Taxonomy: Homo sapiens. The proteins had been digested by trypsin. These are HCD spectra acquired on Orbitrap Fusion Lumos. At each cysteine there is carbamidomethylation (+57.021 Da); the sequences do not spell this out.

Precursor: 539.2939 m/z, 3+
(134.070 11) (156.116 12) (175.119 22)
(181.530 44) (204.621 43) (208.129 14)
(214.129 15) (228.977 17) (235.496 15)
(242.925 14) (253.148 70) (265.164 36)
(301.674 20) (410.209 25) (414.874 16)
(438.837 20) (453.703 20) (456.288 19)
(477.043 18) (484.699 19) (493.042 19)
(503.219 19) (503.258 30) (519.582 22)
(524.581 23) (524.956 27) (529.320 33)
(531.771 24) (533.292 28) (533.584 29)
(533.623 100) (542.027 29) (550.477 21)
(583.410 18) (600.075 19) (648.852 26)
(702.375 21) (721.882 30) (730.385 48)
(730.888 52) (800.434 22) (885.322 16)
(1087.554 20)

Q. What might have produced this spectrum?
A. RGPPPPPTASEPTRR, probability 0.99

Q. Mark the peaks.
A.
* 253.148 = b5++
* 730.888 = y14++ M+1
* 730.385 = y14++
* 204.621 = b4++
* 265.164 = y4++
* 529.320 = y4+
* 533.292 = precursor-H2O+++
* 175.119 = y1+
* 800.434 = b8+
* 1087.554 = b11+
* 301.674 = b6++
* 214.129 = b2+